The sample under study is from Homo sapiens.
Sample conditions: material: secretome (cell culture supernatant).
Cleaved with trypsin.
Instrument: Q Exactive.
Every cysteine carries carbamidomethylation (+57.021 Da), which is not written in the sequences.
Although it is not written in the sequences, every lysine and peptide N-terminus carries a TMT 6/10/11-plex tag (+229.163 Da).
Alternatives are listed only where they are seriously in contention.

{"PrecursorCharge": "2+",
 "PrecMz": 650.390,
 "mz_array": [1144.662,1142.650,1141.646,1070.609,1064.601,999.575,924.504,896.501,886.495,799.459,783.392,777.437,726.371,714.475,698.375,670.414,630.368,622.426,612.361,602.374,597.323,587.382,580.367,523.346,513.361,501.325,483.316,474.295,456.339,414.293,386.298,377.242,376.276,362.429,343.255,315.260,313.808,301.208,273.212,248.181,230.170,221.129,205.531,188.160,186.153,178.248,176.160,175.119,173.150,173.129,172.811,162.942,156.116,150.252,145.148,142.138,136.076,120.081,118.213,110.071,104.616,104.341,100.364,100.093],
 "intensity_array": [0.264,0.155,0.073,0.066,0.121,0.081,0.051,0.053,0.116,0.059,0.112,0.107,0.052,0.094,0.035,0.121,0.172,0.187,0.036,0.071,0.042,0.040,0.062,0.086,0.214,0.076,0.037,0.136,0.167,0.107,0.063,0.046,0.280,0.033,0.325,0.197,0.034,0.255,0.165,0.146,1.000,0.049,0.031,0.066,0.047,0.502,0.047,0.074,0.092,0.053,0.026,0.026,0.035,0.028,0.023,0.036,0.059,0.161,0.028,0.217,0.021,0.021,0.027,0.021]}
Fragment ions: [(230.170, "tag ion"), (376.276, "y1"), (301.208, "b1"), (630.368, "b4"), (273.212, "a1"), (120.081, "imm F"), (670.414, "y3"), (886.495, "y5"), (414.293, "b2"), (777.437, "b5"), (523.346, "y2"), (999.575, "y6"), (501.325, "b3"), (602.374, "a4"), (386.298, "a2"), (799.459, "y4"), (924.504, "b6"), (483.316, "b3-H2O"), (612.361, "b4-H2O")]
Match: ALSEFFK
P(correct): 99%
PTMs: only the fixed ones
Calculated monoisotopic mass: 1298.7640 Da
Share of listed intensity explained: 42%
Protein match: Isoform 8 of Filamin-B (FLNB, O75369-8)
Measured neutral mass: 1298.765 Da